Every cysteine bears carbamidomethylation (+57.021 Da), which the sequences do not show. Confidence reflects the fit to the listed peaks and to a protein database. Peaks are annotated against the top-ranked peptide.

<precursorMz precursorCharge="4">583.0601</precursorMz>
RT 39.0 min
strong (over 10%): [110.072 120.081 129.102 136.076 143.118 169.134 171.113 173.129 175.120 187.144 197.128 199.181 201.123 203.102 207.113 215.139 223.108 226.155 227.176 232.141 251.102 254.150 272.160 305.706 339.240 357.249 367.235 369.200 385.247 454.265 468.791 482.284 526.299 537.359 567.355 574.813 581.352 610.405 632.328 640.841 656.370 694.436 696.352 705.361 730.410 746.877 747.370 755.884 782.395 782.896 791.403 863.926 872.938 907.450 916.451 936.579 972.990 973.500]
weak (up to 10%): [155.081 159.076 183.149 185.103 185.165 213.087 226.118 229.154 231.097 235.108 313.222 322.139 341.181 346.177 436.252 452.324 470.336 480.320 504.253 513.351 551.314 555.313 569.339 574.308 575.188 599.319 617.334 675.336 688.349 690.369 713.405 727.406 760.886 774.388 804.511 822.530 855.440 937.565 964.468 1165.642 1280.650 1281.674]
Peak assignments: y1+ = 175.120 | y2+ = 232.141 | y3+ = 369.200 | y3++ = 185.103 | y4+ = 482.284 | y5+ = 581.352 | y6+ = 694.436 | y7+ = 822.530 | y8+ = 936.579 | y8++ = 468.791 | y9++ = 526.299 | y10+ = 1165.642 | y11++ = 640.841 | y12++ = 705.361 | y13++ = 755.884 | y13+++ = 504.253 | y14++ = 791.403 | y15++ = 872.938 | y16++ = 916.451 | y17++ = 972.990 | b2+ = 171.113 | b3+ = 272.160 | b4+ = 385.247 | y10-NH3++ = 574.813 | y11-NH3++ = 632.328 | y12-H2O++ = 696.352 | y13-H2O++ = 746.877 | y13-NH3++ = 747.370 | y14-H2O++ = 782.395 | y14-NH3++ = 782.896 | y15-H2O++ = 863.926 | y16-H2O++ = 907.450 | b3-H2O+ = 254.150 | b4-H2O+ = 367.235 | b5-H2O+ = 480.320 | b6-H2O+ = 567.355 | b7-H2O+ = 730.410 | a2+ = 143.118 | a4+ = 357.249 | internal-GT = 159.076 | internal-LS-CO = 173.129 | internal-TL-CO = 187.144 | internal-TL-H2O = 197.128 | internal-LL-CO = 199.181 | internal-LS = 201.123 | internal-TE-CO = 203.102 | internal-YA-CO = 207.113 | internal-TE-H2O = 213.087 | internal-TL = 215.139 | internal-SY-CO = 223.108 | internal-LL = 227.176 | internal-TE = 231.097 | internal-YA = 235.108 | internal-SY = 251.102 | internal-SYA = 322.139 | immonium H = 110.072 | immonium Y = 136.076
Best match: LGTLLSYATEDNDNKLVLHGR, 99%
Mods: none
Chemical formula: C101H165N29O34
Calculated mass: 2328.2074 Da
Mass error: +1.7 ppm
Intensity explained: 78%
Precursor neutral mass: 2328.211 Da

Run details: The data were collected using HCD fragmentation. These are synthetic peptides, not a digest.